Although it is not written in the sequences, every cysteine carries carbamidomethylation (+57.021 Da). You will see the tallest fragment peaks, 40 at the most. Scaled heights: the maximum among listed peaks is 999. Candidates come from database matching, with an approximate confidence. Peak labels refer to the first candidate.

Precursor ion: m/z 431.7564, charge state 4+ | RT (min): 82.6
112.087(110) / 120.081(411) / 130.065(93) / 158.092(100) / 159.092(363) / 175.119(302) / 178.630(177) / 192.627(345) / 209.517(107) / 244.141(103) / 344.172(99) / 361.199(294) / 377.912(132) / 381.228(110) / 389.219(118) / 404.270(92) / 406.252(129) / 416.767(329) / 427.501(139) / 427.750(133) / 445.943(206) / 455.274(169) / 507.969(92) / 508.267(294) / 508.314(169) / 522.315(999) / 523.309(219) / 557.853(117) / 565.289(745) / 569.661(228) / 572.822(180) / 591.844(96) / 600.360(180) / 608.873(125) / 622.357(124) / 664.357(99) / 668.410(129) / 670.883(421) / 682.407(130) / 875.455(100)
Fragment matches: 112.087 -> immonium R-NH3 | 120.081 -> immonium F | 158.092 -> y1-NH3+ | 159.092 -> immonium W | 175.119 -> y1+ | 192.627 -> b3++ | 344.172 -> y2-NH3+ | 361.199 -> y2+ | 406.252 -> b11+++ | 416.767 -> b7-NH3++ | 427.501 -> p-NH3++++ | 427.750 -> p-NH3++++ isotope | 455.274 -> b12+++ | 508.267 -> y3+ | 522.315 -> b9-NH3++ | 565.289 -> y4+ | 572.822 -> y9++ | 600.360 -> b11-NH3++ | 608.873 -> b11++ | 622.357 -> y10++ | 664.357 -> y5+ | 670.883 -> y11++ | 682.407 -> b12++ | 875.455 -> y7+
Putative IDs: {"ARRPVIRPNVGFWR": 0.99}
Elemental formula: C79H126N28O16
Monoisotopic mass: 1722.9907 Da
Explained intensity: 74%
Protein match: Dual specificity protein phosphatase 14 (DUSP14, O95147)
Species: Homo sapiens
Precursor neutral mass: 1722.996 Da
Residues the ladder does not order: A1-R3, I6-R7, P8-N9

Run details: Species of origin: Homo sapiens. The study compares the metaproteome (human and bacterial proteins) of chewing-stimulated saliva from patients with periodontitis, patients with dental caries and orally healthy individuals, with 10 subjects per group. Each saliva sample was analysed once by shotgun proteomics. Sample details: material: stimulated saliva; extract: LysC and trypsin digest; method: nano-LC C18 reversed phase, Q Exactive HF, top12 DDA HCD. Cleavage enzyme: trypsin. Acquired with HCD fragmentation.